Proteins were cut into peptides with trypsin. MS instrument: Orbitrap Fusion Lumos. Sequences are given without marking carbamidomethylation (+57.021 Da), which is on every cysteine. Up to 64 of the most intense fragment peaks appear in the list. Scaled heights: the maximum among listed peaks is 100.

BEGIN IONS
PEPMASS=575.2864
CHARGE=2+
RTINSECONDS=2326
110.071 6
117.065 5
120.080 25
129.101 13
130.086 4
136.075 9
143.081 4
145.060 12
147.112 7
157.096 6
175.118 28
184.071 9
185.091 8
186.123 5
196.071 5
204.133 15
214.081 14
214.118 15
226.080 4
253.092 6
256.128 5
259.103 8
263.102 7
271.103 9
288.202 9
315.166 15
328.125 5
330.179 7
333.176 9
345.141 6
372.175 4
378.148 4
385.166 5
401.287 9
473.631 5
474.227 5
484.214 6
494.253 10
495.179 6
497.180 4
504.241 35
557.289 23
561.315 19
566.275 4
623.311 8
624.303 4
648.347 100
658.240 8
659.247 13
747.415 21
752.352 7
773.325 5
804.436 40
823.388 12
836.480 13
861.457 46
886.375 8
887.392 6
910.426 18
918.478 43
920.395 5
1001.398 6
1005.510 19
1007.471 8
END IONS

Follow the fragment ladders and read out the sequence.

The precursor appears at m/z 575.2864 with charge 2+; its neutral mass is 1148.558 Da.

Start at 19.018 (water plus a proton) and follow the y series from the C-terminus:
y1 175.118: +156.100 = R
y2 288.202: +113.084 = L/I
y3 401.287: +113.085 = L/I
y4 561.315: +160.028 = C(+57.02)
y5 648.347: +87.032 = S
y6 747.415: +99.068 = V
y7 804.436: +57.021 = G
y8 861.457: +57.021 = G
y9 918.478: +57.021 = G
y10 1005.510: +87.032 = S
Remaining mass between the last y ion and MH+: 144.06 = a gap consistent with G + S

These singly charged ions give only part of the sequence: [144.06 Da]SGGGVSCLLR. Leu and Ile weigh the same, so both are written L.

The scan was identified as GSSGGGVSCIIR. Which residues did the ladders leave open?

Gap 144.06 -> GS (144.053)
Total: 1148.561 Da calculated, 1148.558 Da from the precursor.

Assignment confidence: 0.99
Annotated peaks: 117.07 is a2, 129.10 is internal GV-CO, 145.06 is b2, 157.10 is internal GV, 175.12 is y1, 214.08 is b3-H2O, 214.12 is internal GGV, 259.10 is internal SGGG, 271.10 is b4-H2O, 288.20 is y2, 328.13 is b5-H2O, 401.29 is y3, 484.21 is b7-H2O, 494.25 is y10-H2O^2+, 561.32 is y4, 566.28 is precursor-H2O^2+, 648.35 is y5, 747.42 is y6, 804.44 is y7, 861.46 is y8, 918.48 is y9, 1005.51 is y10